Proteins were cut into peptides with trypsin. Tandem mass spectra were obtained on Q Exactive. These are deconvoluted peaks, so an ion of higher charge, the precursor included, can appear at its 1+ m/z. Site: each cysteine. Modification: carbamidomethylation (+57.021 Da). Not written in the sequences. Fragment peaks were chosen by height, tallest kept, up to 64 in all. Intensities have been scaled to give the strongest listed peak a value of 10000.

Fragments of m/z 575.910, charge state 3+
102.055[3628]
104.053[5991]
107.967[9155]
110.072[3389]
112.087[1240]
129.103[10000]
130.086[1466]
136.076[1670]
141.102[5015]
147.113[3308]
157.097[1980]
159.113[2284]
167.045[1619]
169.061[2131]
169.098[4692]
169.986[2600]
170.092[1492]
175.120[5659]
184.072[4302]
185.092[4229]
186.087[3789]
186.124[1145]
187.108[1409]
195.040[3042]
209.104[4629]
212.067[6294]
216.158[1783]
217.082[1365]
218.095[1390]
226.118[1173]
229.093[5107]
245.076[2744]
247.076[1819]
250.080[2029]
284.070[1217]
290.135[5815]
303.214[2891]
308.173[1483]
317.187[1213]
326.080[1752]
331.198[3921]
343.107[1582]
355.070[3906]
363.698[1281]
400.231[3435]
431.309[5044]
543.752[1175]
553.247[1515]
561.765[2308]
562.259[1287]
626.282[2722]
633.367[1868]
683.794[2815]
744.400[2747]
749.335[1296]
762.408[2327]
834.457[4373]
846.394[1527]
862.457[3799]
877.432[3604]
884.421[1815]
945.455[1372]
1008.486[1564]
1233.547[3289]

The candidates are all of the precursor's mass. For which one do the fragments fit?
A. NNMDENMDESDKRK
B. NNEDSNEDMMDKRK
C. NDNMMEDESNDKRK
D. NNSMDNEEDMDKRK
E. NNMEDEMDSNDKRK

Choice A, NNMDENMDESDKRK. How many b and y ions does each candidate match? 13 for A, 5 for B, 5 for C, 5 for D and 7 for E.

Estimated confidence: almost certain, 99%
Ions assigned: imm(E) (102.055) | imm(M) (104.053) | imm(R-NH3) (112.087) | y1-H2O (129.103) | y1-NH3 (130.086) | y1 (147.113) | b2-NH3 (212.067) | y3^2 (216.158) | b2 (229.093) | y2 (303.214) | y5^2 (317.187) | b3-NH3 (343.107) | int(DKR) (400.231) | y3 (431.309) | y9-NH3^2 (553.247) | y9^2 (561.765) | y10^2 (626.282) | y5 (633.367) | y11^2 (683.794) | y6-H2O (744.400) | y6 (762.408) | y7 (877.432) | y8 (1008.486) | y10-H2O (1233.547)